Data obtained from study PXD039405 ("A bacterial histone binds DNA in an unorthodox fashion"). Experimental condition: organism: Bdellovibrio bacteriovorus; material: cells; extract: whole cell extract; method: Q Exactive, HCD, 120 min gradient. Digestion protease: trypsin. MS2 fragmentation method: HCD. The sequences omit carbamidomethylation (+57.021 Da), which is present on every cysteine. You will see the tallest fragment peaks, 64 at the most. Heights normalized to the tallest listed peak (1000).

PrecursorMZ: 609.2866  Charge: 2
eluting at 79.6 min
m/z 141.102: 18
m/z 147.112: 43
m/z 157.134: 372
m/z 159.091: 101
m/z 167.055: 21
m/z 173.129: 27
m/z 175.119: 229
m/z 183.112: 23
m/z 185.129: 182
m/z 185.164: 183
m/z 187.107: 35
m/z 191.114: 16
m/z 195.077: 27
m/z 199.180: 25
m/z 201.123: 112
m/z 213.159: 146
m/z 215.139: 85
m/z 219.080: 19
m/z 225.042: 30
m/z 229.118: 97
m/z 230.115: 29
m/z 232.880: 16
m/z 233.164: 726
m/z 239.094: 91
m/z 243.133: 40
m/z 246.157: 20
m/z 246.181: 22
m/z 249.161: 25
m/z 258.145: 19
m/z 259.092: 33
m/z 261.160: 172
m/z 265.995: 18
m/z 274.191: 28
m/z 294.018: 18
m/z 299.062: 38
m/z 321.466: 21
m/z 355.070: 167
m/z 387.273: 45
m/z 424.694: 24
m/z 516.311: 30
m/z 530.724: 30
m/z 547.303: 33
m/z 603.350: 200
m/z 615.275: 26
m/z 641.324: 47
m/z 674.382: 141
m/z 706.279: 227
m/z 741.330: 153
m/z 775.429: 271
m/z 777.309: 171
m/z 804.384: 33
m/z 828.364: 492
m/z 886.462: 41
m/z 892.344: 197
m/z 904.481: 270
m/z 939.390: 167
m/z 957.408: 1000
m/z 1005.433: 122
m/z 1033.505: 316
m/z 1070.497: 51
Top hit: FIESMSNYAR
Estimated confidence: 0.99
Molecular formula: C53H80N14O17S | Monoisotopic mass: 1216.5547 Da | Precursor error: +3.3 ppm | Order not fixed by the main ion series: M5-Y8
What each peak is: 175.119 is y1, 246.157 is y2, 741.330 is y6, 828.364 is y7, 957.408 is y8, 1070.497 is y9, 261.160 is b2, 939.390 is y8-H2O, 233.164 is a2, 215.139 is internal IE-CO, 219.080 is internal SM, 243.133 is internal IE
Probably co-isolated: ALEETASEIVR, charge 2, m/z 609.32; its peaks: 185.129 is b2, 387.273 is y3, 516.311 is y4, 603.350 is y5, 674.382 is y6, 775.429 is y7